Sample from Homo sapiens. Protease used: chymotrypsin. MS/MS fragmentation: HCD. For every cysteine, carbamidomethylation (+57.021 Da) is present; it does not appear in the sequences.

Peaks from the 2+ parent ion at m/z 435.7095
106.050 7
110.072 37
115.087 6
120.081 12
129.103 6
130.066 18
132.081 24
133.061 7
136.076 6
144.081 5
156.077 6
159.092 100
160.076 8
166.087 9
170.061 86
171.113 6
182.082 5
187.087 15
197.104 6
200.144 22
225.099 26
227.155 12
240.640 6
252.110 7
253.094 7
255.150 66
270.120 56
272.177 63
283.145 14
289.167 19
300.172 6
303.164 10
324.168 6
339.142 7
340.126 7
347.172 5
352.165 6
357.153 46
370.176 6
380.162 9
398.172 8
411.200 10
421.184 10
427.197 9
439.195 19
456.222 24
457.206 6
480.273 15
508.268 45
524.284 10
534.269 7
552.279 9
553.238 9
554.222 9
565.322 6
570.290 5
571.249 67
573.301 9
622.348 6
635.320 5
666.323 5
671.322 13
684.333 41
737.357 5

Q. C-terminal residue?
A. Asparagine, symbol N.

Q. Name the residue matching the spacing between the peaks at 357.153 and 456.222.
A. The separation is 99.069, consistent with valine (V) at residue mass 99.068.

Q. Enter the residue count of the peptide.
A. Peptide length = 7 residues.

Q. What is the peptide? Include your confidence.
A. WLDVSHN (99%)

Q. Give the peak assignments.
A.
m/z 110.072: H immonium
m/z 133.061: y1
m/z 159.092: W immonium
m/z 197.104: internal SH-CO
m/z 225.099: internal SH
m/z 252.110: y2-H2O
m/z 253.094: y2-NH3
m/z 270.120: y2
m/z 272.177: a2
m/z 300.172: b2
m/z 324.168: internal VSH
m/z 339.142: y3-H2O
m/z 340.126: y3-NH3
m/z 357.153: y3
m/z 427.197: p-NH3 2+
m/z 439.195: y4-NH3
m/z 456.222: y4
m/z 553.238: y5-H2O
m/z 554.222: y5-NH3
m/z 571.249: y5
m/z 666.323: y6-H2O
m/z 684.333: y6

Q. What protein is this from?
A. Insulin-like growth factor-binding protein complex acid labile subunit (IGFALS, P35858), residues 486 to 492.

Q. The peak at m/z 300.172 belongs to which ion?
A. Identity of m/z 300.172: b2 - the first 2 residues (WL), charge 1+.

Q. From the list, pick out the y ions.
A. y1, y2, y3, y4, y5 and y6.

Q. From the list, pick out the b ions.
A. b2.